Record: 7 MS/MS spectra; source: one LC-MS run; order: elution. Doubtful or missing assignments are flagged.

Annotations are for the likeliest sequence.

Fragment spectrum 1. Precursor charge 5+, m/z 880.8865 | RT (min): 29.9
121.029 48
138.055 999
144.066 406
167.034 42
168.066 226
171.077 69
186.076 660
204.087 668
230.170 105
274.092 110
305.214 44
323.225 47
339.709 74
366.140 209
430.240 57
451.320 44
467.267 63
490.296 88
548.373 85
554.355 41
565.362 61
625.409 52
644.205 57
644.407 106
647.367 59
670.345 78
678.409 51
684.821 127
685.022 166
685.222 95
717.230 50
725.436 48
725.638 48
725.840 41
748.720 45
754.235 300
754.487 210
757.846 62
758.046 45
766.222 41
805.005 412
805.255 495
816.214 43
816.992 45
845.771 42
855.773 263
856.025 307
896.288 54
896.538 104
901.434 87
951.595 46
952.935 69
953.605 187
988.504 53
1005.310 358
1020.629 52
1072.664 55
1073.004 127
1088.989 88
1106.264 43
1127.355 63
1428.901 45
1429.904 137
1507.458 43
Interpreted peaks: nothing assigned
ID: no confident match

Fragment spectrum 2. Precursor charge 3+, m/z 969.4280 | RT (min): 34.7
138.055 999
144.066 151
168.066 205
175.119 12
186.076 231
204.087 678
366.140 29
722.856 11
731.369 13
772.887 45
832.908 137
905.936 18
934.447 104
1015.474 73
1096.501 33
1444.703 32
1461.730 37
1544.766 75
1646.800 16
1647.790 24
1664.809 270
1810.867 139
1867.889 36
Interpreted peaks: nothing assigned
ID: no peptide assigned

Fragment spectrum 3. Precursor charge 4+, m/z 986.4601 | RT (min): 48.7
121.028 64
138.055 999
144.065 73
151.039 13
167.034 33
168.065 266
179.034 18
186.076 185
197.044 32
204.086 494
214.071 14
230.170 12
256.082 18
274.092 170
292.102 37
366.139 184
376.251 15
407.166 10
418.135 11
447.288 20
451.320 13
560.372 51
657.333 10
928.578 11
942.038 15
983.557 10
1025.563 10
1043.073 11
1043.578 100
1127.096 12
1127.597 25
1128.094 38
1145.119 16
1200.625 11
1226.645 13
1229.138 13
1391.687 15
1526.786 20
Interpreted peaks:
451.320	y1 +K[+304.2071]
1226.645	y9
376.251	b1 +[+304.2071]-A
447.288	b2 +A
560.372	b3 +I
928.578	b7
138.055	HexNAc fragment oxonium
144.065	HexNAc fragment oxonium
168.065	HexNAc-2H2O oxonium
186.076	HexNAc-H2O oxonium
204.086	HexNAc oxonium
274.092	NeuAc-H2O oxonium
292.102	NeuAc oxonium
366.139	HexHexNAc oxonium
942.038	Y0^2+
1043.578	Y1^2+
1145.119	Y2^2+
ID: [+304.2071]-AAIPSALDTNSSK[+304.2071] with an N-glycan of about 2060 Da, composition not settled
P(correct): 90%

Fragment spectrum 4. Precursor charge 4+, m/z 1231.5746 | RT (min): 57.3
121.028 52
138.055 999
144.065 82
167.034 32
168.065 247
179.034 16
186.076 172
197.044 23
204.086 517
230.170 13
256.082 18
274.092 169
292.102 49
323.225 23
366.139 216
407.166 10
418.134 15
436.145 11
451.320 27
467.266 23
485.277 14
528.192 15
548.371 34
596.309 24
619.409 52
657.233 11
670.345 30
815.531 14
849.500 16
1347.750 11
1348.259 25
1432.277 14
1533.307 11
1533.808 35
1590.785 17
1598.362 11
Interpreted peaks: nothing assigned
ID: not identified

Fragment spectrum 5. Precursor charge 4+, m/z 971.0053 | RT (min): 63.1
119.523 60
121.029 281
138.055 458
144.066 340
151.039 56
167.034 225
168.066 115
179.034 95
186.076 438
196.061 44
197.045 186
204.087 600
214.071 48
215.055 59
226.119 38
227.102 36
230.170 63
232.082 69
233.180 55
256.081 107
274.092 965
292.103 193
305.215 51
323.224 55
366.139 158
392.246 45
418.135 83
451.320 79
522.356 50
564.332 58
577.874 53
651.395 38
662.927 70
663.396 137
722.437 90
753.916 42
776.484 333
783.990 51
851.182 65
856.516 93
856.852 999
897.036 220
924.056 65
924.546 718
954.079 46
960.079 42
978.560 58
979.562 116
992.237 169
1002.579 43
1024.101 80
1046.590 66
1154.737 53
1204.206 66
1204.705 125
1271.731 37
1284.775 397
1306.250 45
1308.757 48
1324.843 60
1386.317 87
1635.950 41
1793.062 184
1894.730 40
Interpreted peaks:
451.320	y1 +K[+304.2071]
522.356	y2 +A
651.395	y3 +E
722.437	y4 +A
1154.737	y5 +K[+304.2071]
577.874	y5^2+
1324.843	y7 +GI
662.927	y7^2+
783.990	y9^2+ +IE
1793.062	y11 +PE
897.036	y11^2+
392.246	b1 +[+304.2071]-S
564.332	b3 +AT
663.396	b4 +V
776.484	b5 +I
1002.579	b7 +PE
924.056	b12^2+
1024.101	b14^2+ +AE
138.055	HexNAc fragment oxonium
144.066	HexNAc fragment oxonium
168.066	HexNAc-2H2O oxonium
186.076	HexNAc-H2O oxonium
204.087	HexNAc oxonium
274.092	NeuAc-H2O oxonium
292.103	NeuAc oxonium
366.139	HexHexNAc oxonium
856.852	Y0^3+
924.546	Y1^3+
1284.775	Y0^2+
1386.317	Y1^2+
227.102	internal-PE
305.215	cleaved tag
ID: [+304.2071]-SATVIPEIEGIK[+304.2071]AEAK[+304.2071] and O-linked sugar of composition HexNAc2Hex2NeuAc2 (+1312.455 Da), position not fixed by the fragments
P(correct): 90%

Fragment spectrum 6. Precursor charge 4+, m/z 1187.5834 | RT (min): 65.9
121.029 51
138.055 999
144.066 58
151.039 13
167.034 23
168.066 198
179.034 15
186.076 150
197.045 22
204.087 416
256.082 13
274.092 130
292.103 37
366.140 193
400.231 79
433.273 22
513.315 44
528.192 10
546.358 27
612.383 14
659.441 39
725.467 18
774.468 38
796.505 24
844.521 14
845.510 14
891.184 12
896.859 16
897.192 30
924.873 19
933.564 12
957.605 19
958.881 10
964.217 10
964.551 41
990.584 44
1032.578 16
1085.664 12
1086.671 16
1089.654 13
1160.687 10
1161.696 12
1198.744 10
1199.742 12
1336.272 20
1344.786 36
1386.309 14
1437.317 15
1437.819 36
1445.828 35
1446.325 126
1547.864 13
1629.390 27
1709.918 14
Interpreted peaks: nothing assigned
ID: no reliable match

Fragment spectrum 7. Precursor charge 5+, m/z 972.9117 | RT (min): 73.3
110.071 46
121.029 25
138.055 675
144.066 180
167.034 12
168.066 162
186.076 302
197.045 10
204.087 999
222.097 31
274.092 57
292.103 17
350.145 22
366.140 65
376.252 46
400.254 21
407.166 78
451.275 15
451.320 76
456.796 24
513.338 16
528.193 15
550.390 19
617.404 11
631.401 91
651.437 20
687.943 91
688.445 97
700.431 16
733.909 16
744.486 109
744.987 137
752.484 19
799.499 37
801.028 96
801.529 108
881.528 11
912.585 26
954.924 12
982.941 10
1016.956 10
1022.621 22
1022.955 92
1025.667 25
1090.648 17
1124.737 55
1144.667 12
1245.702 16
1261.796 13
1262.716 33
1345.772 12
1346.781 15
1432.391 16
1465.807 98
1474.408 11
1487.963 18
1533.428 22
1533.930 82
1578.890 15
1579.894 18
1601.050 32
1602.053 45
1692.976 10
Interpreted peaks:
451.320	y1 +K[+304.2071]
550.390	y2 +V
651.437	y3 +T
752.484	y4 +T
881.528	y5 +E
376.252	b1 +[+304.2071]-A
700.431	b5
799.499	b6 +V
912.585	b7 +I
1025.667	b8 +L
1124.737	b9 +V
1261.796	b10 +H
631.401	b10^2+
687.943	b11^2+ +L
1487.963	b12 +I
744.486	b12^2+
1601.050	b13 +I
801.028	b13^2+
1090.648	y7-18
1245.702	y9-17
138.055	HexNAc fragment oxonium
144.066	HexNAc fragment oxonium
168.066	HexNAc-2H2O oxonium
186.076	HexNAc-H2O oxonium
204.087	HexNAc oxonium
274.092	NeuAc-H2O oxonium
292.103	NeuAc oxonium
366.140	HexHexNAc oxonium
528.193	Hex2HexNAc oxonium
954.924	Y0^3+
1022.621	Y1^3+
1533.428	Y1^2+
110.071	Imm-H
688.445	b11^2+ iso1
744.987	b12^2+ iso1
801.529	b13^2+ iso1
1022.955	Y1^3+ iso1
1533.930	Y1^2+ iso1
1602.053	b13 iso1
ID: [+304.2071]-APLGGVILVHLIIPGLN[+1995.7301]ETTVK[+304.2071] picked at isotope +2
P(correct): 90%

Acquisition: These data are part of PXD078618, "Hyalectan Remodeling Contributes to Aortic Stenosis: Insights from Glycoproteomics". Sample species: Homo sapiens. The proteins were cleaved with trypsin. MS2 spectra: HCD, acquired on Orbitrap Ascend.